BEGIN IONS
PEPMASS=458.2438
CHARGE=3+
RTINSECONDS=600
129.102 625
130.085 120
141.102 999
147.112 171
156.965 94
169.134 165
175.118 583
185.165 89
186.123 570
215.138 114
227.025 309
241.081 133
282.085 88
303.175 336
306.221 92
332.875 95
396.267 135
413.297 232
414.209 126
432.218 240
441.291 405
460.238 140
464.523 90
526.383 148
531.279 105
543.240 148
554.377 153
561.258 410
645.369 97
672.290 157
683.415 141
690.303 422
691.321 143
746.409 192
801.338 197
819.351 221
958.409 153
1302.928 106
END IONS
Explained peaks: 175.12 [y1] | 303.18 [y2] | 413.30 [a3] | 414.21 [y3-H2O] | 432.22 [y3] | 441.29 [b3] | 526.38 [a4] | 554.38 [b4] | 561.26 [y4] | 672.29 [y5-H2O] | 683.42 [b5] | 690.30 [y5] | 801.34 [y6-H2O] | 819.35 [y6]
What it could be:
1) (cam)-RKVLEEEEQR (likely, 70%)

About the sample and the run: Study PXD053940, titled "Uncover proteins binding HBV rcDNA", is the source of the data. Sample origin: Homo sapiens. Recorded for this sample: strain: HepG2-NTCP-K7; material: cell extract; time: 5 min; extract: streptavidin bead pull-down, urea elution. enzyme=trypsin. The fragmentation method was HCD, and the measurements were made on Orbitrap Exploris 480.